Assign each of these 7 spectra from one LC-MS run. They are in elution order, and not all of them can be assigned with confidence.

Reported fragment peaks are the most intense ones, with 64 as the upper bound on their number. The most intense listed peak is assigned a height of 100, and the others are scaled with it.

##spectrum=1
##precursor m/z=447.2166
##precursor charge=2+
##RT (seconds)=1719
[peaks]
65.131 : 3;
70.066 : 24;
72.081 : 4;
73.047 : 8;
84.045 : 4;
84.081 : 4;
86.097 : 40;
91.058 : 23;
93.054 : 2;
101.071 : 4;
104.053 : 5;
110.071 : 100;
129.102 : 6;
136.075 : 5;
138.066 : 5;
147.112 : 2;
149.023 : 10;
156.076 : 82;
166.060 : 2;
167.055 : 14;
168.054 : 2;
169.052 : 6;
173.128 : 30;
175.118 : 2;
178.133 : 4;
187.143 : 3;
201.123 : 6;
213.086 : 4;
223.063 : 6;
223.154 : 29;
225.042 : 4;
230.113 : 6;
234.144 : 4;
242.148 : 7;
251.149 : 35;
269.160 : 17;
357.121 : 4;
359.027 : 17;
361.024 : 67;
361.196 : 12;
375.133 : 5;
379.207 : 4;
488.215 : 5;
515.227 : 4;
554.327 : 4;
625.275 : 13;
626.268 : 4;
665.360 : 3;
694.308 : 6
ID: HLQMDIH
ID confidence: fairly high, 85%
Runners-up: none
Modified residues: none
Calculated monoisotopic mass: 892.4225 Da
Cleavages seen: 4 of 6
Protein match: Inter-alpha-trypsin inhibitor heavy chain H4 (ITIH4, Q3T052)
Protein's organism: Bos taurus
Residues the ladder does not order: H1-L2, M4-D5
Identified fragments: [(84.045, "imm Q-NH3"), (86.097, "imm L/I"), (101.071, "imm Q"), (104.053, "imm M"), (110.071, "imm H"), (138.066, "y1-H2O"), (156.076, "y1"), (223.154, "a2"), (242.148, "int LQ"), (251.149, "b2"), (269.160, "y2"), (361.196, "b3-H2O"), (375.133, "int QMD"), (379.207, "b3"), (488.215, "int LQMD"), (515.227, "y4"), (625.275, "b5")]

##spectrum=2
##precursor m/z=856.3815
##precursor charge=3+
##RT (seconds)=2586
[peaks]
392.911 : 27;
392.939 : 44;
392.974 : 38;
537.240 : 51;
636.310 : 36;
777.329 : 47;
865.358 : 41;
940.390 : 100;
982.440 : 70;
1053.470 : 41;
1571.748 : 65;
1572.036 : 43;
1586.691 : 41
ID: (cam)-HNVEVC(cam)SVPANSYIYQQGC(cam)ER
ID confidence: very low, 35%
Runners-up: none
Identified fragments: [(537.240, "b4"), (636.310, "b5"), (777.329, "y6"), (865.358, "b7-H2O"), (940.390, "y7"), (982.440, "b8"), (1053.470, "y8")]

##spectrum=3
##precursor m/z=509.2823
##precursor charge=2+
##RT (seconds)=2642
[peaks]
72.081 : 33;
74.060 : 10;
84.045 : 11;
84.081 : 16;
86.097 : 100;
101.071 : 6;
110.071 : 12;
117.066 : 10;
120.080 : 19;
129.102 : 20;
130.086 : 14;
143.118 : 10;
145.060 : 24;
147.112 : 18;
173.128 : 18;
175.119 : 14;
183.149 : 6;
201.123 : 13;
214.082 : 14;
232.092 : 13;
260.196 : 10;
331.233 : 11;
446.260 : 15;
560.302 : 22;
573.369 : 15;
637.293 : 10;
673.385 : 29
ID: SGSLLNN(deam)AIK
ID confidence: fairly high, 90%
Runners-up: SGSLLN(deam)NAIK - very low, 10%
The fragments leave the site open.
Modified residues: deamidation on N7
Calculated monoisotopic mass: 1016.5502 Da
Cleavages seen: 8 of 9
Protein match: Pregnancy zone protein (LOC506828, F1MJK3)
Protein's organism: Bos taurus
Residues the ladder does not order: S1-G2
Identified fragments (top candidate): [(84.081, "imm K-NH3"), (86.097, "imm L/I"), (117.066, "a2"), (129.102, "y1-H2O"), (130.086, "y1-NH3"), (145.060, "b2"), (147.112, "y1"), (173.128, "int SL-CO"), (201.123, "int SL"), (214.082, "b3-H2O"), (232.092, "b3"), (260.196, "y2"), (331.233, "y3"), (446.260, "y4"), (560.302, "y5"), (673.385, "y6")]

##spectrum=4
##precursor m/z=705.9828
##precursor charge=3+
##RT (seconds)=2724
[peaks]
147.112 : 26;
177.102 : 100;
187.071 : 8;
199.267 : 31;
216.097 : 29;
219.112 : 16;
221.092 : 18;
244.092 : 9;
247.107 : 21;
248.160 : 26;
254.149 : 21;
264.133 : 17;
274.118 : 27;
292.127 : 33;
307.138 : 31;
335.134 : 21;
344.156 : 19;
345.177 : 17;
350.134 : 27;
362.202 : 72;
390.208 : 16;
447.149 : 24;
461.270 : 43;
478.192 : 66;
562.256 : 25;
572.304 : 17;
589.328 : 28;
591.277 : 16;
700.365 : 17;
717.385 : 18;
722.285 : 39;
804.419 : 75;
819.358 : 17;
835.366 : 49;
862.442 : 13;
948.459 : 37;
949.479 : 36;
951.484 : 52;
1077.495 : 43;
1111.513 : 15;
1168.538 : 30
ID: (cam)-FSGELNNEGC(cam)FSQQVNTK
ID confidence: medium, 70%
Runners-up: none
Identified fragments: [(147.112, "y1"), (177.102, "a1"), (187.071, "int GE"), (216.097, "int SQ"), (244.092, "int NE"), (248.160, "y2"), (264.133, "a2"), (274.118, "b2-H2O"), (292.127, "b2"), (344.156, "int SQQ"), (345.177, "y3-NH3"), (362.202, "y3"), (461.270, "y4"), (478.192, "b4"), (572.304, "y5-NH3"), (589.328, "y5"), (591.277, "b5"), (700.365, "y6-NH3"), (717.385, "y6"), (804.419, "y7"), (819.358, "b7"), (951.484, "y8"), (1111.513, "y9"), (1168.538, "y10")]

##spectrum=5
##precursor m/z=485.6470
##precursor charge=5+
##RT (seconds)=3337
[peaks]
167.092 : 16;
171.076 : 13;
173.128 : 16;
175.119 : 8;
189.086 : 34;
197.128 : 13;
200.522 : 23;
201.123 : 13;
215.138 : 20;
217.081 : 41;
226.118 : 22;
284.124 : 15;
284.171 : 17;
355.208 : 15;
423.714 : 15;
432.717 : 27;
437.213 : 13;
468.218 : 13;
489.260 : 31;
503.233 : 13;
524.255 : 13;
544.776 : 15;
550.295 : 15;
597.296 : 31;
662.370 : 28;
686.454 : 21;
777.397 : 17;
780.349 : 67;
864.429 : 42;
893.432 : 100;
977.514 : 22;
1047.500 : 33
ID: AVEHLDDLPGALSELSDLH(cam)AHK
ID confidence: medium, 70%
Runners-up: none
Identified fragments: [(173.128, "int LS-CO"), (189.086, "int SE-CO"), (201.123, "int LS"), (217.081, "int SE"), (226.118, "int PGA"), (284.171, "y2"), (355.208, "y3"), (423.714, "y7-H2O(2+)"), (432.717, "y7(2+)"), (437.213, "b4"), (489.260, "y8(2+)"), (524.255, "b10(2+)"), (544.776, "y9-H2O(2+)"), (550.295, "b5"), (597.296, "y10(2+)"), (662.370, "y5"), (777.397, "y6"), (780.349, "b7"), (864.429, "y7"), (893.432, "b8"), (977.514, "y8"), (1047.500, "b10")]

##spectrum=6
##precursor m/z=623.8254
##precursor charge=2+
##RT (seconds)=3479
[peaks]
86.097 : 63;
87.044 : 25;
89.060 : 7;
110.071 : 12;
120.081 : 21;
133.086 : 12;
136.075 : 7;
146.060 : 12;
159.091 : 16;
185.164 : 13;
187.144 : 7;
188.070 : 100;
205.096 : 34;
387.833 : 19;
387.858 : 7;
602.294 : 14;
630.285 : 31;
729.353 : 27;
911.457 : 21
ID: VYTHEVVTLW
ID confidence: fairly high, 85%
Runners-up: none
Modified residues: none
Calculated monoisotopic mass: 1245.6394 Da
Cleavages seen: 3 of 9
Protein match: Cyclin-dependent kinase 1 (CDK1, P48734)
Protein's organism: Bos taurus
Residues the ladder does not order: V1-E5, V7-L9
Identified fragments: [(86.097, "imm L/I"), (110.071, "imm H"), (136.075, "imm Y"), (159.091, "imm W"), (205.096, "y1"), (602.294, "a5"), (630.285, "b5"), (729.353, "b6"), (911.457, "b8-H2O")]

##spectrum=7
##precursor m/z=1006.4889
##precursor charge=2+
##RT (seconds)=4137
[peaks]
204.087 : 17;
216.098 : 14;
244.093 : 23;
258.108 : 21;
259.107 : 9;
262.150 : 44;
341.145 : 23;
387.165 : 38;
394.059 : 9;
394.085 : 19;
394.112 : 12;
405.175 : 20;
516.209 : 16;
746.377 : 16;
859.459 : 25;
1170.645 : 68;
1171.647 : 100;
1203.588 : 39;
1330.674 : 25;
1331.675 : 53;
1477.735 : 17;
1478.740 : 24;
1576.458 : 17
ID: EFQEFC(cam)PTILQQLDSR selected as M+1
ID confidence: fairly high, 90%
Runners-up: none
Modified residues: carbamidomethylation on C6
Calculated monoisotopic mass: 2009.9517 Da
Cleavages seen: 7 of 15
Protein match: Metal cation symporter ZIP14 (SLC39A14, A5D7L5)
Protein's organism: Bos taurus
Residues the ladder does not order: E1-Q3, P7-I9, Q11-D14, S15-R16
Identified fragments: [(258.108, "int QE"), (259.107, "b2-H2O"), (262.150, "y2"), (387.165, "b3-H2O"), (405.175, "b3"), (516.209, "b4-H2O"), (746.377, "y6"), (859.459, "y7"), (1170.645, "y10"), (1171.647, "y10 isotope"), (1330.674, "y11"), (1331.675, "y11 isotope"), (1477.735, "y12"), (1478.740, "y12 isotope")]

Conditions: The sample under study is from Bos taurus. The sample: strain: TBL20 (BL20 infected with Theileria annulata Hissar); material: extracellular vesicles from culture supernatant; treatment: Theileria annulata infection; time: 12 hours conditioning; medium: RPMI with 20% EV-depleted fetal calf serum; extract: ultracentrifugation EV pellet, tryptic digest. Protease: trypsin. MS instrument: Q Exactive.